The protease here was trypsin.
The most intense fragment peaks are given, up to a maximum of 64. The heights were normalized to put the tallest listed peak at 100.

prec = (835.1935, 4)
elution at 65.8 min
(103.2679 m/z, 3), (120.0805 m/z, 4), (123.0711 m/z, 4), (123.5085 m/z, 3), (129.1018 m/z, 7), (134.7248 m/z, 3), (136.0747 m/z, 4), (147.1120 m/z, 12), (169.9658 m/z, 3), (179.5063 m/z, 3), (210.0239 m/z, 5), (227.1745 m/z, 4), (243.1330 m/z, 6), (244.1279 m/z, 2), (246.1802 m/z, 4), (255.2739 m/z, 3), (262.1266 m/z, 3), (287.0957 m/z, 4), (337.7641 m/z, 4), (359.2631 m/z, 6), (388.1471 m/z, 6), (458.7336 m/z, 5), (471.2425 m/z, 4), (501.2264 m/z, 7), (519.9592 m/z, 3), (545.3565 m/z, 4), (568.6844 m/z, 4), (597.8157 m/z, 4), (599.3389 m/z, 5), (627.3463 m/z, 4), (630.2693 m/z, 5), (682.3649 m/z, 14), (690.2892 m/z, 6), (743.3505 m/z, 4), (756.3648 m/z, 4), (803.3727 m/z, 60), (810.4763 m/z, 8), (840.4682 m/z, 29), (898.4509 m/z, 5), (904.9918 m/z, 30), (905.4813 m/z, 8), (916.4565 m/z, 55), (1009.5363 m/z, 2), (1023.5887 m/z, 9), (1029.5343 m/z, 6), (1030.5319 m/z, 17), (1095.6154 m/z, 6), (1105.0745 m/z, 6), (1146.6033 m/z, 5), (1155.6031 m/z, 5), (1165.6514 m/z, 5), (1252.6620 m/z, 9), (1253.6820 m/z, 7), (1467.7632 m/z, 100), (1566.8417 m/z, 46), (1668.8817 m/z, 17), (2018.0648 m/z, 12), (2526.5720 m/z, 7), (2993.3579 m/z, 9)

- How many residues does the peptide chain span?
  Number of residues: 31.

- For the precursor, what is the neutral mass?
  A neutral mass of 3336.745 Da follows from (m/z − 1.00728) × 4.

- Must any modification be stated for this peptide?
  Nope.

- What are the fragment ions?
  y1 at 147.11, y2 at 246.18, y3 at 359.26, y5 at 545.36, y7 at 810.48, y9 at 1023.59, y11 at 1165.65, y15 at 1566.84, y16²⁺ at 840.47, y17²⁺ at 904.99, b6 at 690.29, b7 at 803.37, b8 at 916.46, b8²⁺ at 458.73, b9 at 1029.53, y1-H2O at 129.10, y13-NH3²⁺ at 682.36, b8-H2O at 898.45, int II at 227.17, int EI at 243.13, int KD at 244.13, int GND at 287.10, int DEII at 471.24

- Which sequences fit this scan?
  STEKDEIILTGNDLELVSQSAANVHQSVLVK
Probability correct: 99%

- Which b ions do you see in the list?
  b6, b7, b8 and b9.

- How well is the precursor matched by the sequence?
  m/z calculated: 835.1926. Resulting error: +1.1 ppm.

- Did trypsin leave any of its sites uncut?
  1, after K4.